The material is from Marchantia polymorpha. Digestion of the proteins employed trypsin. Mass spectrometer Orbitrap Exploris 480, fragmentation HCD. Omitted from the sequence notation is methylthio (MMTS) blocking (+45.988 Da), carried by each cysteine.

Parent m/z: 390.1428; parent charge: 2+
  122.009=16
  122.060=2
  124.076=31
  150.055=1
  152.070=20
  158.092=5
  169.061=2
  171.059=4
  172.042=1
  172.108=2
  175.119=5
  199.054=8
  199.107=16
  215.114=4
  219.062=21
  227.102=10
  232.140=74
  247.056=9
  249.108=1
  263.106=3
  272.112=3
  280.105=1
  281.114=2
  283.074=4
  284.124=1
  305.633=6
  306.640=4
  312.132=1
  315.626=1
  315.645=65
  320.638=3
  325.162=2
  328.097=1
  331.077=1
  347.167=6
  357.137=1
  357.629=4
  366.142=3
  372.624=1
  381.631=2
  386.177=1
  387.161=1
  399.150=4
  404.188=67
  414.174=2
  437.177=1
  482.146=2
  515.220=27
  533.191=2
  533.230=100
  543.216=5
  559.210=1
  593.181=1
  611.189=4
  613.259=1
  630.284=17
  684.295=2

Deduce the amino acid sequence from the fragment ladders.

Precursor neutral mass is 778.271 Da (m/z 390.1428, charge state 2+).

y-ion series, C-terminus onward, starting at 19.018 (water plus a proton):
y1 175.119: +156.101 = R
y2 232.140: +57.021 = G
y3 347.167: +115.027 = D
y4 404.188: +57.021 = G
y5 533.230: +129.042 = E
y6 630.284: +97.054 = P
How far from the last y ion to MH+? 148.99 = C(+45.99)

The matched peptide is CPEGDGR, calculated mass 778.274 Da.

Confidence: very strong, 99%
Peak annotations: 533.230 [y5+], 232.140 [y2+], 404.188 [y4+], 315.645 [y6++], 515.220 [y5-H2O+], 219.062 [a2+], 630.284 [y6+], 199.107 [int PE-CO], 122.009 [a1+], 227.102 [int PE], 247.056 [b2+], 347.167 [y3+], 158.092 [y1-NH3+], 175.119 [y1+], 306.640 [y6-H2O++], 215.114 [y2-NH3+], 399.150 [int PEGD], 381.631 [precursor-NH3++], 387.161 [y4-NH3+], 386.177 [y4-H2O+], 284.124 [int PEG], 613.259 [y6-NH3+]